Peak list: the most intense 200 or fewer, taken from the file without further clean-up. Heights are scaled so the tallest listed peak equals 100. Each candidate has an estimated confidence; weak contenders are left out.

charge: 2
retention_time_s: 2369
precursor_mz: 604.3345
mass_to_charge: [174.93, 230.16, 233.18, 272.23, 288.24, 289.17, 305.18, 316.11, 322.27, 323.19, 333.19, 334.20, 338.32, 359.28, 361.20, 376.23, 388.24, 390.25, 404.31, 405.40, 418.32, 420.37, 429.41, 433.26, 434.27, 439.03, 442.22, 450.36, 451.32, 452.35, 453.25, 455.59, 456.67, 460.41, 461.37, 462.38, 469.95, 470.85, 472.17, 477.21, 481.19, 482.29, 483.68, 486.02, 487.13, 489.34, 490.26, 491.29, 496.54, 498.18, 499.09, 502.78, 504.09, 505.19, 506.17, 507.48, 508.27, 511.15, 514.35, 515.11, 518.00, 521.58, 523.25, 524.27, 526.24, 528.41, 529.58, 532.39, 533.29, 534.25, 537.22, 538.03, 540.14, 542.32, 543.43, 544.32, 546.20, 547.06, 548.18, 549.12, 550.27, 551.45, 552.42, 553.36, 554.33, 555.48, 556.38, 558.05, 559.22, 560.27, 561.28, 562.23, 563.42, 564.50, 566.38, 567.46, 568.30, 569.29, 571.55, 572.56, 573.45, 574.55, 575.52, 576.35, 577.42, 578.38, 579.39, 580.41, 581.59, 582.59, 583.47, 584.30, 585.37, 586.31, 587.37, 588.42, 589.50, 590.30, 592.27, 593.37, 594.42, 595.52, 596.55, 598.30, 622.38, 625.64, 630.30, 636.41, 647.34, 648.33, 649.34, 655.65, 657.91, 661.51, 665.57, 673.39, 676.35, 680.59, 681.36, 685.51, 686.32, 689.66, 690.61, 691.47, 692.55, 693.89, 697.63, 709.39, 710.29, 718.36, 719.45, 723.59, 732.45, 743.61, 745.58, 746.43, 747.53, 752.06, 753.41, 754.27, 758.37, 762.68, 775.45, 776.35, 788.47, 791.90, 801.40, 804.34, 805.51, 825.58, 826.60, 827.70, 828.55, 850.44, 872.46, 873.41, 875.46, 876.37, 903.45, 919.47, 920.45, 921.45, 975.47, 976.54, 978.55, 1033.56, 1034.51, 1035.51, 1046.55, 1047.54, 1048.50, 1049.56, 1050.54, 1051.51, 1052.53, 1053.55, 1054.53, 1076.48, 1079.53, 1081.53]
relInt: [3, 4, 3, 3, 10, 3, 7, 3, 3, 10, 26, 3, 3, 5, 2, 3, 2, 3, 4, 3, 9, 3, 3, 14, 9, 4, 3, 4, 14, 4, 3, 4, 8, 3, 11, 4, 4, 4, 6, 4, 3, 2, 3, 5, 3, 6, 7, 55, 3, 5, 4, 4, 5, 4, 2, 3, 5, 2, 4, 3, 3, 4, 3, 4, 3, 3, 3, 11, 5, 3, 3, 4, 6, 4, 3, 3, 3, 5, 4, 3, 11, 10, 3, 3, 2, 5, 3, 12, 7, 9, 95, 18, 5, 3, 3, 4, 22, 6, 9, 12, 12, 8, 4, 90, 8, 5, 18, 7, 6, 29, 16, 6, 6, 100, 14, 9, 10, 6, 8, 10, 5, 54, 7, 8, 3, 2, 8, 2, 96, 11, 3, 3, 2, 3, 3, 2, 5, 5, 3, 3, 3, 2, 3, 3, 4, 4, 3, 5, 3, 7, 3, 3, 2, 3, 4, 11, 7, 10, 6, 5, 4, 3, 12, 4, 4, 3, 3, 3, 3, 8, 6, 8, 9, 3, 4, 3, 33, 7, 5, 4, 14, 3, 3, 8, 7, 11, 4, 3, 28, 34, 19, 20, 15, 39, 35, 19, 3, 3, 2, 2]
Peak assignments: 333.19 y3, 561.28 y5, 676.35 y6, 775.45 y7, 433.26 b1, 532.39 b2, 647.34 b3, 746.43 b4, 875.46 b5, 976.54 b6, 1033.56 b7, 514.35 b2-H2O, 630.30 b3-NH3, 595.52 parent-H2O++, 533.29 b2 isotope, 562.23 y5 isotope, 648.33 b3 isotope, 747.53 b4 isotope, 776.35 y7 isotope, 876.37 b5 isotope, 1034.51 b7 isotope
Suggested sequence: (tmtpro)-QVDVETGR
Probability: 0.99
Elemental formula: C44[13C]7H87N13[15N]2O18 | Theoretical neutral mass: 1206.6529 Da | Precursor mass error: +1.3 ppm | Explained intensity: 25% | Bonds covered: 7 of 7 | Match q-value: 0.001 | Protein match: BMS1 ribosome biogenesis factor (Bms1, A0A096MJ94)

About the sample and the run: The sample analysed here came from Rattus norvegicus. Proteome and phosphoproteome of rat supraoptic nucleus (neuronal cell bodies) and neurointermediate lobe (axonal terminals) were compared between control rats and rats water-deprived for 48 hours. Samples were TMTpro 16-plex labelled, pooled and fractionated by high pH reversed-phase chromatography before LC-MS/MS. Protease for the digest: trypsin. Tandem mass spectra were obtained on Orbitrap Fusion Lumos by means of CID fragmentation. MS2 resolution: low (0.5 m/z tolerance).